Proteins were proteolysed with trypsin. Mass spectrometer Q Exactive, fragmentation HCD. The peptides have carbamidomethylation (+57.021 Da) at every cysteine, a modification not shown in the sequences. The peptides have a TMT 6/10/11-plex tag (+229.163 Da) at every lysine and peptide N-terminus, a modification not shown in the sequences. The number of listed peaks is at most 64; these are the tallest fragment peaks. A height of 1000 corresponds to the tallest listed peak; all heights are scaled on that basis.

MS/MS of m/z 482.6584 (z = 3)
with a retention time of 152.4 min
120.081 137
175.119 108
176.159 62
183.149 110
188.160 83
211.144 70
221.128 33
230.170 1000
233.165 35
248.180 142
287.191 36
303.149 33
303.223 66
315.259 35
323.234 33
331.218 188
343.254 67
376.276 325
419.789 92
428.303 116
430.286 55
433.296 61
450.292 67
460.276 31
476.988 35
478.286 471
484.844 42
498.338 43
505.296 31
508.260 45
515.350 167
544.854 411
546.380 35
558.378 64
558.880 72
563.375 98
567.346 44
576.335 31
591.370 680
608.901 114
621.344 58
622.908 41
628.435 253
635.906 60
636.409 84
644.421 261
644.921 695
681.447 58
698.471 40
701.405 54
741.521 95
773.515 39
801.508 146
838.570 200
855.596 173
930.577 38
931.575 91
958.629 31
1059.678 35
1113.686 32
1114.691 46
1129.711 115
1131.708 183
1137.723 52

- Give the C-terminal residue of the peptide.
  K, that is, lysine.

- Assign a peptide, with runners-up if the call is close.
  TFLPLLRK
Match probability: 0.99

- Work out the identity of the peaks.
  120.081 [immonium F]; 183.149 [int. LP-CO]; 211.144 [int. LP]; 230.170 [intact tag]; 303.223 [a1]; 323.234 [y3^2]; 331.218 [b1]; 376.276 [y1]; 419.789 [y5-NH3^2]; 428.303 [y5^2]; 450.292 [a2]; 460.276 [b2-H2O]; 476.988 [prec-NH3^3]; 478.286 [b2]; 484.844 [y6^2]; 515.350 [y2-NH3]; 558.378 [y7^2]; 558.880 [y7^2 isotope]; 563.375 [a3]; 591.370 [b3]; 628.435 [y3-NH3]; 741.521 [y4-NH3]; 773.515 [a5]; 801.508 [b5]; 838.570 [y5-NH3]; 855.596 [y5]